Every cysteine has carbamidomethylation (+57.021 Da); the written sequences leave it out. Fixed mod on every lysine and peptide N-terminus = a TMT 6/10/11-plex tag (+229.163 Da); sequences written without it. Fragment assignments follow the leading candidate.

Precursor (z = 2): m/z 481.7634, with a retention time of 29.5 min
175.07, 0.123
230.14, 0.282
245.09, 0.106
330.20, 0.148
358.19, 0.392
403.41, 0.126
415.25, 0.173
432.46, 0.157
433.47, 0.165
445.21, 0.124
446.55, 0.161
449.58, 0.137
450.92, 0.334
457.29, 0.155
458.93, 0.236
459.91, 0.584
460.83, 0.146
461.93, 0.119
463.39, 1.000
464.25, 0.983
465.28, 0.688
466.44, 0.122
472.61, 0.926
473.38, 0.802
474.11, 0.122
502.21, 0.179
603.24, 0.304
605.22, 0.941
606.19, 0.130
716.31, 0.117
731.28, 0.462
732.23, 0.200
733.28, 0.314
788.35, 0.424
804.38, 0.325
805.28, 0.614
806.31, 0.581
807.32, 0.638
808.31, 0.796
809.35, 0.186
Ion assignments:
mz,ion
175.07,y1
605.22,y6
358.19,b1
415.25,b2
502.21,b3
603.24,b4
731.28,b5
788.35,b6
330.20,a1
474.11,a3
472.61,precursor-H2O(2+)
606.19,y6 M+1
732.23,b5 M+1
Interpretation: QGSTQGR
How sure: 0.95
Calculated monoisotopic mass: 961.5144 Da | Precursor error: -2.2 ppm | Matched intensity: 31% | Bonds covered: 6 of 6 | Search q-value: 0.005 | Precursor neutral mass: 961.512 Da | Stretches of unproven order: none

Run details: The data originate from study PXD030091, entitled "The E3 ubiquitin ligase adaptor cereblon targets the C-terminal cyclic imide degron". Organisms in this study: Homo sapiens and Bos taurus. enzyme=trypsin. For these measurements the instrument was Orbitrap Fusion Lumos and fragmentation was done by CID. Fragment masses are of low resolution, good to about 0.5 m/z.